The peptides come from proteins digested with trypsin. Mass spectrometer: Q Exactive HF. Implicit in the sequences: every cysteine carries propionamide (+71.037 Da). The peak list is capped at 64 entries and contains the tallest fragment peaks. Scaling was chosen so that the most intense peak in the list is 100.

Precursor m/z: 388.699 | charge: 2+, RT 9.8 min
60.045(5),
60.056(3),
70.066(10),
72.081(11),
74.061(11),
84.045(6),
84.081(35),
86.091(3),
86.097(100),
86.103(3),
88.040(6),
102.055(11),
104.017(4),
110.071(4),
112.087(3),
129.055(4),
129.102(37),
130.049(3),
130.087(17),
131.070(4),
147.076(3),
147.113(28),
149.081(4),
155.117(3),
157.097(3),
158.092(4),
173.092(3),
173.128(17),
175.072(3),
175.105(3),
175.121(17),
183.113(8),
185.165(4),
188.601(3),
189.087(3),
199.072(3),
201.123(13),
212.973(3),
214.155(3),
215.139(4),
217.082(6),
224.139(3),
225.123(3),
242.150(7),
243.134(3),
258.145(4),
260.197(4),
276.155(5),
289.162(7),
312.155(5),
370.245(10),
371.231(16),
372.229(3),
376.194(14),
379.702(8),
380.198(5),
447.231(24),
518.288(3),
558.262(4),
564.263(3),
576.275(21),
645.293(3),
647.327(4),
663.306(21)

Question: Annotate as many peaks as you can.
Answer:
* 175.12 = y1
* 289.16 = y3
* 376.19 = y4
* 188.60 = y4^2
* 447.23 = y5
* 576.28 = y6
* 663.31 = y7
* 201.12 = b2
* 158.09 = y1-NH3
* 558.26 = y6-H2O
* 645.29 = y7-H2O
* 183.11 = b2-H2O
* 312.16 = b3-H2O
* 173.13 = a2
* 189.09 = SE-CO internal
* 199.07 = SE-H2O internal
* 217.08 = SE internal
* 60.05 = imm. S
* 84.05 = imm. E-H2O
* 86.10 = imm. L/I
* 102.06 = imm. E
* 112.09 = imm. R-NH3

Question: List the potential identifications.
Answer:
- LSEASGGR [99%]

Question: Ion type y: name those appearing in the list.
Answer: y1, y3, y4, y5, y6 and y7.

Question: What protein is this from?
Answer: Zinc finger CCCH domain-containing protein 15 (ZC3H15, Q1RMM1), residues 367 to 374.

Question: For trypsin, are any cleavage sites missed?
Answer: No missed sites.

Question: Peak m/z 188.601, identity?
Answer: m/z 188.601, ion y4^2, the last 4 residues (SGGR), charge 2+.